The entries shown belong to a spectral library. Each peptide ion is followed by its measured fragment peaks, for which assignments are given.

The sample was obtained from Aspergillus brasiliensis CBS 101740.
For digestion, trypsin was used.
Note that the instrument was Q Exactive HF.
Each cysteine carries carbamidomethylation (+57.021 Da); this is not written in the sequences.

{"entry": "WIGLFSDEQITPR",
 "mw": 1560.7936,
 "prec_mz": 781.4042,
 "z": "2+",
 "mz_array": [107.7307,118.2682,120.0810,121.6191,130.0653,135.8470,136.0754,141.1021,141.9051,158.8538,159.0916,170.0607,175.1188,187.0862,200.1427,207.0582,222.2647,227.1545,255.1475,272.1747,300.1714,311.3508,357.1906,373.2210,442.2786,470.2792,510.9907,614.3530,743.4032,858.4282,945.4684,1092.5372,1205.6049,1218.6207,1262.6377,1263.6243,1284.0270,1375.7084,1556.0658,1558.0243],
 "intensity_array": [56,47,103,64,111,50,70,57,53,55,215,116,84,60,63,52,56,109,347,860,179,61,296,104,76,76,45,89,184,73,418,586,91,59,999,314,61,149,72,57],
 "annotation": ["","","imm F","","","","","","","","imm W","","y(1)","","","","","","y(2)-17","y(2)","b(2)","","b(3)","y(3)","a(4)","b(4)","","y(5)","y(6)","y(7)","y(8)","y(9)","y(10)","","y(11)","","","y(12)","",""]}
Match confidence: 99%